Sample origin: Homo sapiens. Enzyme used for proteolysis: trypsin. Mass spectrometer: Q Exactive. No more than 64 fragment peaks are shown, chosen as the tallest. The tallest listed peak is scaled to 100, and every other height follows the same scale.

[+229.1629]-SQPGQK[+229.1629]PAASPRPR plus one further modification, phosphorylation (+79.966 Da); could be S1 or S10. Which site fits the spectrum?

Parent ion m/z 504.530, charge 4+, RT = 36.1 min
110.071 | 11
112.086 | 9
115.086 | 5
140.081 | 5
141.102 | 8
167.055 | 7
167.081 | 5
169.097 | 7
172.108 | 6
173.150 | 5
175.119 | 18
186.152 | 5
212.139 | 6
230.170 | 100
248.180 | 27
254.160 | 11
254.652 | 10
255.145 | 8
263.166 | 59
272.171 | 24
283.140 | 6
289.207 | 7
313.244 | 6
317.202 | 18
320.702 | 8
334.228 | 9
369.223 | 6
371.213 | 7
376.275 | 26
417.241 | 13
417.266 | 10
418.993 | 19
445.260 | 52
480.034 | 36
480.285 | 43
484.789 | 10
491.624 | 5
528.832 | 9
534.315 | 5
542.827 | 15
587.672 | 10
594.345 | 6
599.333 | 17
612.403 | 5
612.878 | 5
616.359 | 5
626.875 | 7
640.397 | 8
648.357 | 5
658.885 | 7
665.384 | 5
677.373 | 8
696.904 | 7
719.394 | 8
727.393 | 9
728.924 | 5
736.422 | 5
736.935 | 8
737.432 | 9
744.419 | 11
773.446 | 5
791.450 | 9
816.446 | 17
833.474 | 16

Answer: S10 ([+229.1629]-SQPGQK[+229.1629]PAAS[+79.9663]PRPR). S10, not S1, is consistent with b(1)+ at 317.202, b(2)+ at 445.260 and b(4)+ at 599.333.

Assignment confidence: 0.99
Identified fragments:
- 230.170: cleaved tag
- 263.166: y(4)++
- 445.260: b(2)+
- 480.285: precursor-H3PO4++++ isotope
- 480.034: precursor-H3PO4++++
- 272.171: y(2)+
- 175.119: y(1)+
- 317.202: b(1)+
- 599.333: b(4)+
- 833.474: y(8)-H3PO4+
- 542.827: b(6)++
- 417.241: y(8)-H3PO4++
- 254.160: y(2)-H2O+
- 417.266: a(2)+
- 254.652: y(4)-NH3++
- 727.393: b(5)+
- 737.432: y(12)-H3PO4++ isotope
- 112.086: Imm-R-NH3
- 141.102: int. PA-CO
- 640.397: int. PGQK[+229.1629]
- 255.145: y(2)-NH3+
- 736.935: y(12)-H3PO4++
- 696.904: b(10)-H3PO4++
- 289.207: a(1)+
- 169.097: int. PA
- 626.875: b(8)++
- 283.140: int. QPG
- 594.345: y(5)-H3PO4+
- 534.315: b(6)-NH3++
- 665.384: y(6)-H3PO4+
- 736.422: y(7)-H3PO4+